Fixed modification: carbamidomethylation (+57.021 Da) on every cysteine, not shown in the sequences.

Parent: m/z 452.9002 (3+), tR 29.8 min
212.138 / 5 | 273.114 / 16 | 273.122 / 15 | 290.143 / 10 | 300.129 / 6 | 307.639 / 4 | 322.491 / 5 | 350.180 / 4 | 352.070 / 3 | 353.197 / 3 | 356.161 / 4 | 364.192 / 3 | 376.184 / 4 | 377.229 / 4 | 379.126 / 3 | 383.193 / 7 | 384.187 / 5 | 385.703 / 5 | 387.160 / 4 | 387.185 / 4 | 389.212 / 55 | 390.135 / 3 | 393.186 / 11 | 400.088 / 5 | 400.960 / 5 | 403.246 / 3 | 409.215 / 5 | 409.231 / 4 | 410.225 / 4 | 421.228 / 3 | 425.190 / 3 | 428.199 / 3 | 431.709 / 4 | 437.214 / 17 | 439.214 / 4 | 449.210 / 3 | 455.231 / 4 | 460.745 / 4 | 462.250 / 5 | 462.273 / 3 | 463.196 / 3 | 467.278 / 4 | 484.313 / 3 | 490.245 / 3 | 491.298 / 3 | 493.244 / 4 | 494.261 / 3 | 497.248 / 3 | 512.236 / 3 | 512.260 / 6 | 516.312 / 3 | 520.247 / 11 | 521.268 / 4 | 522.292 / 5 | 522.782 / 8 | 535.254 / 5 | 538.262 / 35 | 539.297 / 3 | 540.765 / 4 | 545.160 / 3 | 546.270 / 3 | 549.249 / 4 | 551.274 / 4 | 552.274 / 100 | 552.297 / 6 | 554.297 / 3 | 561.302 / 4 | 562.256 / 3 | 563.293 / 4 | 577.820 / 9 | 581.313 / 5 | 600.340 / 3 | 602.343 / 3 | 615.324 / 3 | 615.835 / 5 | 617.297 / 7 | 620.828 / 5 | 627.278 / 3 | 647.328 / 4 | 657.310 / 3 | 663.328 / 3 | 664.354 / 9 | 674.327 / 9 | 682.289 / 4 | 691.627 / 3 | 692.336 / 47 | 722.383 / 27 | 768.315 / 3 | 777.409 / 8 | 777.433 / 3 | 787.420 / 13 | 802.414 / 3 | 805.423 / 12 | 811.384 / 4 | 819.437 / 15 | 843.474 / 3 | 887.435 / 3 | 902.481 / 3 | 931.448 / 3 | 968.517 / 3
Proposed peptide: DAIHTPGIYVDR (very strong)
Elemental formula: C60H93N17O19
Monoisotopic mass: 1355.6834 Da
Precursor mass error: -3.4 ppm
Organism: Caulobacter vibrioides
Order not shown by the fragments: D1-H4, D11-R12
What each peak is:
290.143: y2
389.212: y3
552.274: y4
722.383: y6
819.437: y7
410.225: y7++
460.745: y8++
437.214: b4
538.262: b5
692.336: b7
805.423: b8
273.122: y2-NH3
535.254: y4-NH3
802.414: y7-NH3
902.481: y8-H2O
520.247: b5-H2O
617.297: b6-H2O
674.327: b7-H2O
787.420: b8-H2O
393.186: internal-HTPG

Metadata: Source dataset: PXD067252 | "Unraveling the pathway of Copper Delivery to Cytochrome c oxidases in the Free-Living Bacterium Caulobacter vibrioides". Organism: Caulobacter vibrioides NA1000. Sample details: strain: NA1000; material: whole cells. Proteins were digested with trypsin. The peptides were measured on timsTOF Pro.